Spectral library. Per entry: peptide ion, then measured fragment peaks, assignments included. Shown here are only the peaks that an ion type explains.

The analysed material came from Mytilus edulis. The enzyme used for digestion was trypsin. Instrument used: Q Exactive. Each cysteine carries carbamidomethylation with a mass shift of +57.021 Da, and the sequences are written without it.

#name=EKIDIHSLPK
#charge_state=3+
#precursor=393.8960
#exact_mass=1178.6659
Mass	Abund	Annotation
84.045	145	Imm-E-H2O
84.081	666	Imm-K-NH3
86.097	999	Imm-L/I
88.039	28	Imm-D
101.107	39	Imm-K
102.055	71	a1
110.071	473	Imm-H
129.102	873	y1-H2O
130.086	149	y1-NH3
147.112	243	y1
173.128	63	internal SL-CO
183.112	41	internal SL-H2O
201.123	81	internal SL
223.155	28	internal IH-CO
225.098	62	internal HS
226.154	79	y2-H2O
229.117	49	internal ID
240.133	191	b2-H2O
242.185	14	internal KI
244.165	369	y2
251.149	55	internal IH
282.168	49	y5-H2O^2+
291.173	128	y5^2+
320.170	57	internal IHS-H2O
338.180	93	internal IHS
347.713	44	y6^2+
353.220	71	b3-H2O
357.248	27	y3
359.697	66	b6-H2O^2+
366.175	33	internal DIH
387.892	40	precursor-H2O^3+
403.212	54	b7-H2O^2+
405.227	16	y7^2+
444.283	100	y4
453.209	37	internal DIHS
461.771	35	y8^2+
468.243	112	b4-H2O
581.335	87	y5
694.420	29	y6
718.381	25	b6-H2O
805.416	33	b7-H2O
809.445	48	y7
Match confidence: 99%

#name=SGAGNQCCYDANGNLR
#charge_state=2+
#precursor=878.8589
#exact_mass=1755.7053
Mass	Abund	Annotation
129.065	37	internal GA
145.060	55	b2
175.118	110	y1
243.108	57	internal NQ
288.200	101	y2
289.093	69	internal QC
370.135	145	b5-NH3
387.158	80	b5
402.243	70	y3
459.266	999	y4
498.192	135	b6-NH3
759.371	485	y7
922.433	340	y8
1082.453	643	y9
1242.493	826	y10
1370.562	252	y11
Match confidence: 99%

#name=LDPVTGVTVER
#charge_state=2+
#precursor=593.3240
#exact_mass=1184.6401
Mass	Abund	Annotation
84.044	81	Imm-E-H2O
86.096	445	Imm-L/I
88.039	12	Imm-D
102.055	78	Imm-E
158.092	11	y1-NH3
159.077	15	internal TG
169.133	535	internal PV-CO
175.118	145	y1
185.091	35	internal DP-CO
197.128	229	internal PV
201.123	108	a2
213.086	57	internal DP
229.117	80	b2
258.143	17	internal VTG
287.133	11	y2-NH3
298.175	56	a3
304.160	11	y2
312.155	47	internal DPV
326.169	37	b3
355.197	19	internal PVTG
470.266	106	y9-H2O^2+
479.270	121	y9^2+
504.276	114	y4
603.341	53	y5
660.364	299	y6
743.402	20	y7-H2O
761.411	999	y7
842.465	15	y8-H2O
860.478	188	y8
957.534	224	y9
Match confidence: 99%